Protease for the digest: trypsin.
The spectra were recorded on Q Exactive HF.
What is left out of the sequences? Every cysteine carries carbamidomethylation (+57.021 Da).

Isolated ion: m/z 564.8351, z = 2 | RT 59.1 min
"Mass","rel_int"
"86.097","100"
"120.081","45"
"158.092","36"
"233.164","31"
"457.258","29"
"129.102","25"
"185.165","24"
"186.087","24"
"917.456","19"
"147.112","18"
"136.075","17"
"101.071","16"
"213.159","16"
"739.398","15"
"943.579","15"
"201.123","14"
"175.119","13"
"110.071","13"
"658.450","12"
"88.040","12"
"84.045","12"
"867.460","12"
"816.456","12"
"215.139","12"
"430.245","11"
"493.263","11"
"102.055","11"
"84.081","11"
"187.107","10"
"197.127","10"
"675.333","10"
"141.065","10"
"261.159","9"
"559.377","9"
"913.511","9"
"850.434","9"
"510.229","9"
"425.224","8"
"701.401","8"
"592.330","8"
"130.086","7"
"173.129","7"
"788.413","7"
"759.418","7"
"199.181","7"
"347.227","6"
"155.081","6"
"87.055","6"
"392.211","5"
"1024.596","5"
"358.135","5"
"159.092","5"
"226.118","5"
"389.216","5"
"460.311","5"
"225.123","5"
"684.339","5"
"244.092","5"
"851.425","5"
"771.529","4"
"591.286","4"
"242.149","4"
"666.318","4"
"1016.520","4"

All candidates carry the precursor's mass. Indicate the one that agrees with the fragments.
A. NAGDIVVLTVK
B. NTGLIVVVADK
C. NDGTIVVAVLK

Option A, NAGDIVVLTVK. Matched b and y fragment ions: 9 for A, 1 for B and 1 for C.

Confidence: 99%
Interpreted peaks:
84.081: immonium K-NH3
86.097: immonium L/I
87.055: a1
88.040: immonium D
129.102: y1-H2O
130.086: y1-NH3
147.112: y1
158.092: a2
186.087: b2
244.092: internal AGD
347.227: y3
358.135: b4
460.311: y4
559.377: y5
658.450: y6
771.529: y7
943.579: y9
Probably mixed in: FLQFVTGTSK (2+), giving b2 261.159, b3 389.216, y4 392.211, y5 493.263, y6 592.330, y7 739.398, y8 867.460